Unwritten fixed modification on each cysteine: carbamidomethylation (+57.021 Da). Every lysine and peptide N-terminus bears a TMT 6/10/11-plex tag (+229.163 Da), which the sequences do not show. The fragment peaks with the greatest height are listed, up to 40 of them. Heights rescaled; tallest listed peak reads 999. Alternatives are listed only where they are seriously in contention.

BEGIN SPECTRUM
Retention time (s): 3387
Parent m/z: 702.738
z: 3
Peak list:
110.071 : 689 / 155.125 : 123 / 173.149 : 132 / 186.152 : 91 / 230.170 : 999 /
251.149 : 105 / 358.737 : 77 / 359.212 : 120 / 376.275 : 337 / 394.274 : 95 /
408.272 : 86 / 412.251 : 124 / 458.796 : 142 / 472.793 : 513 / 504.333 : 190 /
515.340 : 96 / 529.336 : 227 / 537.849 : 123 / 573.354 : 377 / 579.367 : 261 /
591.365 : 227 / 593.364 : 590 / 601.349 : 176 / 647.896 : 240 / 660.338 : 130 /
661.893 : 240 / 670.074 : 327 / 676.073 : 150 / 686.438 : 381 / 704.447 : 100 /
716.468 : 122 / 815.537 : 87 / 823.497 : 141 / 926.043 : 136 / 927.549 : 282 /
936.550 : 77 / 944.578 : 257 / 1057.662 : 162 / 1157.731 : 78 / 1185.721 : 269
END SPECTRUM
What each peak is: 376.28 is y1 +K; 504.33 is y2 +Q; 359.21 is b1 +E; 716.47 is b2 +K; 358.74 is b2++; 815.54 is b3 +V; 408.27 is b3++; 944.58 is b4 +E; 472.79 is b4++; 1057.66 is b5 +L; 529.34 is b5++; 1185.72 is b6 +Q; 593.36 is b6++; 661.89 is b7++ +H; 573.35 is y3-H3PO4; 686.44 is y4-H3PO4; 823.50 is y5-H3PO4; 412.25 is y5-H3PO4++; 927.55 is b4-NH3; 1157.73 is a6; 670.07 is precursor-H3PO4+++; 251.15 is internal-HI; 110.07 is imm H; 230.17 is whole tag
Candidate peptides:
#1 EKVELQHIS(ph)QK: almost certain
Mods: phosphorylation on S9
Elemental formula: C82[13C]12H160N20[15N]3O28P
Monoisotopic mass: 2105.1854 Da
Share of listed intensity explained: 75%
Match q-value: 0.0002
From protein: Protein DBF4 homolog A (DBF4, Q9UBU7)
Position in protein: 373-383
Measured neutral mass: 2105.192 Da
Stretches of unproven order: I8-S9

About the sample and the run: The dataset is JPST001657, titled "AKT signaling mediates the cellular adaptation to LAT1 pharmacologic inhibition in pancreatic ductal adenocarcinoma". Taxon: Homo sapiens. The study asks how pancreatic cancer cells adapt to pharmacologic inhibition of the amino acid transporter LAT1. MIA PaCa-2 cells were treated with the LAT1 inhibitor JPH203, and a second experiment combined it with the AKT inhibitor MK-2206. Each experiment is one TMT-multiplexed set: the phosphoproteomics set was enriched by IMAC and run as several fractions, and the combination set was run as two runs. Cleavage enzyme: trypsin. MS instrument: Q Exactive.